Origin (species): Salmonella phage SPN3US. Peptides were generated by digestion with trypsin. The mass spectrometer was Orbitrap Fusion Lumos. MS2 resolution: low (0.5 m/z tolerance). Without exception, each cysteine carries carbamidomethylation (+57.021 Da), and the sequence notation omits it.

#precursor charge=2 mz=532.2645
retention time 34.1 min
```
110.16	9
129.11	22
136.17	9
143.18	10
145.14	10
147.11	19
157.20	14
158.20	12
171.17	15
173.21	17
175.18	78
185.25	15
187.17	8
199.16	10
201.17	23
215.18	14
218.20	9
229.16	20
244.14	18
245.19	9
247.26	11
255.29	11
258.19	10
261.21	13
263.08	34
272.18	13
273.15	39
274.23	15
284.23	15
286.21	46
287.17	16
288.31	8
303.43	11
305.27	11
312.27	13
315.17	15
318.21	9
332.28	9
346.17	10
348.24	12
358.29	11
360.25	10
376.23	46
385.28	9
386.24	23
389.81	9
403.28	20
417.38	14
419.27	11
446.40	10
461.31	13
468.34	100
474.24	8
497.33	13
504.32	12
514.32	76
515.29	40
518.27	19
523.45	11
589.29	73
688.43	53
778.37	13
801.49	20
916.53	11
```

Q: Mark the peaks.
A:
175.18 → y1
263.08 → b2
286.21 → y2-NH3 or y5-H2O 2+
348.24 → a3
376.23 → b3
518.27 → y4
523.45 → precursor-H2O 2+
589.29 → y5
688.43 → y6
801.49 → y7
916.53 → y8

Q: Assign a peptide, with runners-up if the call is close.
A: M[+15.9949]DLVASQQR
Reliability: confident, 99%
Not ruled out: none in contention

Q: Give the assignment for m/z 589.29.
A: The ion y5 accounts for m/z 589.29: the last 5 residues (ASQQR), charge 1+.